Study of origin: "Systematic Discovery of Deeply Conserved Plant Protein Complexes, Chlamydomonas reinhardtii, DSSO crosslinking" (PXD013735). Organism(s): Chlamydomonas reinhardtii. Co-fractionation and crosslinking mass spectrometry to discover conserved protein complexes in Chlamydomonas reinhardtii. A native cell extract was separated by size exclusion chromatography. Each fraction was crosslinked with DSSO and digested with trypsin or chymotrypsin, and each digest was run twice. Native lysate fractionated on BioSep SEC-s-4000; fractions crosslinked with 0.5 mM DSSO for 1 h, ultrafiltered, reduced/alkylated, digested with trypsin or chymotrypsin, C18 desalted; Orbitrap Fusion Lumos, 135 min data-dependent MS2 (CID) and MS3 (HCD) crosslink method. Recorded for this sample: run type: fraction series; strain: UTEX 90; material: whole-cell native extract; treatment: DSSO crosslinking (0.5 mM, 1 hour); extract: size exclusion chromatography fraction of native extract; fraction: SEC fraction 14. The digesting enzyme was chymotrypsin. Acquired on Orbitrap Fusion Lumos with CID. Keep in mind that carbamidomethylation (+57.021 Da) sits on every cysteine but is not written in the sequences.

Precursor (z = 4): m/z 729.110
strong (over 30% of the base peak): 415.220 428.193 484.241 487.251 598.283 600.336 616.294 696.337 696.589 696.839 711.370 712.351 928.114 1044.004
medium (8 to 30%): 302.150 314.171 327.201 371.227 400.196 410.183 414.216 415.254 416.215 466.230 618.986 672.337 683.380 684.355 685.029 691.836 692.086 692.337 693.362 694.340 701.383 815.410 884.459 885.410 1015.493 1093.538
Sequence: AKDAGADVVGGDDLIEKISGGFM[+15.9949]EFDKL, probability 90%
Calculated mass: 2912.4114 Da; Bond coverage: 7 of 27; Organism: Chlamydomonas reinhardtii
Fragment annotation: {"y14²⁺": 815.41, "y18²⁺": 1015.49, "y19²⁺": 1044.00, "y19³⁺": 696.34, "y20²⁺": 1093.54, "b9²⁺": 414.22, "b19³⁺": 618.99, "b26³⁺": 885.41, "b27³⁺": 928.11, "internal DVV": 314.17, "internal IEK": 371.23}